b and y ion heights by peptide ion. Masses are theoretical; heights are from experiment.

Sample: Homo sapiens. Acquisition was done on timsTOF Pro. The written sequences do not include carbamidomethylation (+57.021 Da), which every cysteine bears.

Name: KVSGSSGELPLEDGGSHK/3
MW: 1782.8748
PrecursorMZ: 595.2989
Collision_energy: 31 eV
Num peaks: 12
372.22 49 b4
423.22 41 b9++
428.23 8 y4
459.26 41 b5
470.23 60 y9++
600.27 37 y6
603.31 55 b7
729.32 100 y7
732.35 54 b8
842.40 36 y8
845.44 19 b9
939.45 69 y9

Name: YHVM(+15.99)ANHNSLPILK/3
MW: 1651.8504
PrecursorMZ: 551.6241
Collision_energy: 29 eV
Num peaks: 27
260.20 65 y2
301.13 86 b2
309.64 40 b5++
373.28 8 y3
400.20 58 b3
435.19 47 b7++
461.28 9 y8++
470.33 97 y4
492.21 57 b8++
535.73 100 b9++
547.23 31 b4
553.82 40 y10++
583.42 30 y5
592.27 93 b10++
618.27 8 b5
627.34 67 y11++
640.80 39 b11++
670.45 57 y6
676.87 87 y12++
697.34 17 b12++
732.31 8 b6
745.40 47 y13++
784.49 62 y7
921.55 47 y8
1070.45 19 b9
1106.63 7 y10
1183.53 34 b10

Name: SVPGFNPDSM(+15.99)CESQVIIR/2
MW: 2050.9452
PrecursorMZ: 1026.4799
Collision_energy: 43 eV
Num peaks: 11
288.20 92 y2
341.18 59 b4
401.29 35 y3
488.25 64 b5
500.36 44 y4
602.29 83 b6
699.35 35 b7
901.41 55 b9
1048.44 100 b10
1151.55 35 y9
1450.67 42 y12